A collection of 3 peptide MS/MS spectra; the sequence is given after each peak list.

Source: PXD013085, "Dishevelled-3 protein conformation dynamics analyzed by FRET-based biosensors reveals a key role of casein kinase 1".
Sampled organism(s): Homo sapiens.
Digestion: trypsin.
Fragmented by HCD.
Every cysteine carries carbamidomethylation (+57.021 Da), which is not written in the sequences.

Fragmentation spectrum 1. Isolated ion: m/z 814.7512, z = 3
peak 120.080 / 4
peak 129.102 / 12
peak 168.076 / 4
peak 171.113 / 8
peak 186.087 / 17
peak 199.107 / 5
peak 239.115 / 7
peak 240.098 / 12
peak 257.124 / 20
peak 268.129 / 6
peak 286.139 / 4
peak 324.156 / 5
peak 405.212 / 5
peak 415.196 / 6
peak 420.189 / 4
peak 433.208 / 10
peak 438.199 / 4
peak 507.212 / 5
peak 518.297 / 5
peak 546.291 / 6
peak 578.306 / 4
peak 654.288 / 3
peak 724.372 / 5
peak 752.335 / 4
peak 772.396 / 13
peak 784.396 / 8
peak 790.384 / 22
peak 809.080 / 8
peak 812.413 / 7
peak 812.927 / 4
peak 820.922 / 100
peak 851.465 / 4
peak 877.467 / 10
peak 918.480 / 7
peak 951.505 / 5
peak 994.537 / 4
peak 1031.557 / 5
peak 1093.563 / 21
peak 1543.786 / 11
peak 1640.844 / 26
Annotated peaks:
- 578.31: y4
- 790.38: y6 +PD
- 918.48: y7 +K
- 1031.56: y8 +L
- 1543.79: y13
- 772.40: y13^2+
- 1640.84: y14 +P
- 820.92: y14^2+
- 877.47: y15^2+ +L
- 1093.56: y19^2+
- 186.09: b2 +QG
- 257.12: b3 +A
- 812.41: y14-NH3^2+
- 168.08: b2-H2O
- 239.12: b3-H2O
- 240.10: b3-NH3
- 438.20: b5-NH3
- 784.40: b8-H2O
- 809.08: p-NH3^3+
- 171.11: int. PT-CO
- 199.11: int. PT
- 268.13: int. PTS-H2O
- 286.14: int. PTS
- 324.16: int. PPE
- 433.21: int. PTSF
- 546.29: int. PTSFL
- 120.08: immonium F
Putative IDs: {"QGAPTSFLPPEASQLKPDRQQF": "fairly high"}
Measured neutral mass: 2441.232 Da
Specificity: one end was not made by the enzyme

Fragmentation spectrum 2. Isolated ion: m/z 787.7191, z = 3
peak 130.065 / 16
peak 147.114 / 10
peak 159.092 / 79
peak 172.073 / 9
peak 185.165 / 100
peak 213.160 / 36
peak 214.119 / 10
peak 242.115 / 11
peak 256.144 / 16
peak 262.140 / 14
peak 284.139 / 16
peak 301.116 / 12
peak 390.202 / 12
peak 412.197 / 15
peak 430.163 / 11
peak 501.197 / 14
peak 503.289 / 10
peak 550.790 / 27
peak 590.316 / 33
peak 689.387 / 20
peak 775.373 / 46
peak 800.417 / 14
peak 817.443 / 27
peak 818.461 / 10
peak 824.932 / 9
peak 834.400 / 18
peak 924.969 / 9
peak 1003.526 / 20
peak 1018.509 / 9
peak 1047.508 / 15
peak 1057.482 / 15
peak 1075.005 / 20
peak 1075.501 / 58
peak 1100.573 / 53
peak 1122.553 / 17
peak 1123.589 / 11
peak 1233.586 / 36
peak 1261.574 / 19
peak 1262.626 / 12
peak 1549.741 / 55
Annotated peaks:
- 147.11: y1 +K
- 262.14: y2 +D
- 390.20: y3 +Q
- 503.29: y4 +L
- 590.32: y5 +S
- 689.39: y6 +V
- 817.44: y7 +Q
- 1003.53: y8 +W
- 1100.57: y9 +P
- 550.79: y9^2+
- 1075.01: y19^2+
- 213.16: b2 +IV
- 834.40: b8
- 1075.50: b11 +PGS
- 1261.57: b12 +W
- 800.42: y7-NH3
- 1057.48: b11-H2O
- 185.17: a2
- 1047.51: a11
- 1233.59: a12
- 172.07: int. NG
- 214.12: int. VN
- 242.12: int. PGS
- 256.14: int. WP-CO
- 284.14: int. WP
- 412.20: int. PWQ
- 159.09: immonium W
Putative IDs: {"IVNGEEAVPGSWPWQVSLQDK, carrying a sodium ion in place of a proton (+21.982 Da) at an undetermined site": "fairly high"}
Measured neutral mass: 2360.135 Da

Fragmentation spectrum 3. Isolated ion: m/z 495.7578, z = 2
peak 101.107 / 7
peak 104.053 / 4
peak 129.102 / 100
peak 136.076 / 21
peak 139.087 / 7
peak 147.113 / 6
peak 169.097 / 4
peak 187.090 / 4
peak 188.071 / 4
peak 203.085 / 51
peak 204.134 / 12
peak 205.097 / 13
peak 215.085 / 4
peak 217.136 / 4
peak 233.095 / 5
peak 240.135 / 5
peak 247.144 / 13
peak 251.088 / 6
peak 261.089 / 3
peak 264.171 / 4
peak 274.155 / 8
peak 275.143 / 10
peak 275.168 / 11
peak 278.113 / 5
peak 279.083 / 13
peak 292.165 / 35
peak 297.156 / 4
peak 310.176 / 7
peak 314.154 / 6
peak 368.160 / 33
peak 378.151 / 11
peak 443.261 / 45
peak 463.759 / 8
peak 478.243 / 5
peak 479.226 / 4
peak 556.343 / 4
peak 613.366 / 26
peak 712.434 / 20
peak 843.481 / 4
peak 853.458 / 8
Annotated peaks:
- 147.11: y1 +K
- 204.13: y2 +G
- 275.17: y3 +A
- 443.26: y5 +PA
- 556.34: y6 +L
- 613.37: y7 +G
- 712.43: y8 +V
- 843.48: y9 +M
- 279.08: b2 +M(ox)M
- 378.15: b3 +V
- 129.10: y1-H2O
- 215.09: b2-CH4SO
- 314.15: b3-CH4SO
- 251.09: a2
- 463.76: p-CH4SO^2+
- 240.14: int. PAA
- 297.16: int. PAAG
- 101.11: immonium K
- 104.05: immonium M
Putative IDs: {"M(ox)MVGLPAAGK": "fairly high", "MM(ox)VGLPAAGK": "very low"}
Measured neutral mass: 989.501 Da
Specificity: one end was not made by the enzyme